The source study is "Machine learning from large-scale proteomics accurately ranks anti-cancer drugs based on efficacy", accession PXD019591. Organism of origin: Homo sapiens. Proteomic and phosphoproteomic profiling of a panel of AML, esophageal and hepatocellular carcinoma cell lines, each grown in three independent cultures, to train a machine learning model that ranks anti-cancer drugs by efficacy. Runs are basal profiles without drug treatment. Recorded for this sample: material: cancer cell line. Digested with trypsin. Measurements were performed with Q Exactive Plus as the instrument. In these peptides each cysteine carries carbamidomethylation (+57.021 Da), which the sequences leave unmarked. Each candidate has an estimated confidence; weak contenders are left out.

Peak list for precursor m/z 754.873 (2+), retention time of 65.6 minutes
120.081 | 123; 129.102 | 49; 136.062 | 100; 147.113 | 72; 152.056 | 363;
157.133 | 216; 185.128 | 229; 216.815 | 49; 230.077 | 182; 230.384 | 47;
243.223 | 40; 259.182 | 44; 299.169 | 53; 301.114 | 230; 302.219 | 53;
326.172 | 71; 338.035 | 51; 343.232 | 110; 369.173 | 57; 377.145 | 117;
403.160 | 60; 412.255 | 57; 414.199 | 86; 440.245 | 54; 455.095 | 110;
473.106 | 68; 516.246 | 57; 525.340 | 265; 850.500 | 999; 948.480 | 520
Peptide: LANDFPLDLS(ph)PVK (prob. 0.99)
Elemental formula: C66H106N15O23P
Theoretical neutral mass: 1507.7324 Da
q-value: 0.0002
From protein: Zinc finger protein 462 (ZNF462, Q96JM2)
Position in protein: 679-691
Precursor neutral mass: 1507.731 Da
Annotated peaks:
mz,ion
120.081,immonium F
129.102,y1-H2O
147.113,y1
157.133,a2
185.128,b2
230.077,int ND
299.169,b3
301.114,int AND
326.172,int PLD
343.232,y3
377.145,int NDF
412.255,y4-H3PO4
414.199,b4
525.340,y5-H3PO4
850.500,y8-H3PO4
948.480,y8